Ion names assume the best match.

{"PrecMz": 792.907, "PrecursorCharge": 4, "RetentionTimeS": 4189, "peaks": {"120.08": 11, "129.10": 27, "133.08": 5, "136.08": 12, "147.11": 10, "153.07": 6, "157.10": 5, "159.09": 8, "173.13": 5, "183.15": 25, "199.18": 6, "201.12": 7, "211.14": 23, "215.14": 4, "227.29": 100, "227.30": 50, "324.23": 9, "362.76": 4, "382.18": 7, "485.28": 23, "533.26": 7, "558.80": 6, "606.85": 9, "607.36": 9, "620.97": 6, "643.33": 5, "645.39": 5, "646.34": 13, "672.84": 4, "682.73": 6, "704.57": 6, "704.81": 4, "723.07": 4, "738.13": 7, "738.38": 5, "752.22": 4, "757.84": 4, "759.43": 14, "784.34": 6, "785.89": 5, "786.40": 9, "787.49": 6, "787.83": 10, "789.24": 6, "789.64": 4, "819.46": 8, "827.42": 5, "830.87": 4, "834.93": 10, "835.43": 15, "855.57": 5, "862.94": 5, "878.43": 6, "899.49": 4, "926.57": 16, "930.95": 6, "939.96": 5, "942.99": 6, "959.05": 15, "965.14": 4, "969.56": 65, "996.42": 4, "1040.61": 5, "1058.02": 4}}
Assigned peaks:
  147.11 y1
  533.26 y4
  646.34 y5
  759.43 y6
  969.56 y8
  485.28 y8(2+)
  558.80 y9(2+)
  786.40 y14(2+)
  834.93 y15(2+)
  157.10 b2
  129.10 a2
  324.23 int PII
  120.08 immonium F
  835.43 y15(2+) isotope
Sequence: GVPIIFADELDDSKPPPSSSM[+15.9949]PLILQEEK (confidence 90%)
Calculated monoisotopic mass: 3167.5948 Da
Source protein: Dystroglycan 1 (DAG1, Q14118)
Neutral mass: 3167.599 Da
Order taken from the database: G1-V2, P3-K14, P16-S20, P22-L23, Q26-E28

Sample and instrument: Source species: Homo sapiens. Proteolysis: trypsin. The instrument was Orbitrap Exploris 480, and the fragmentation method was HCD.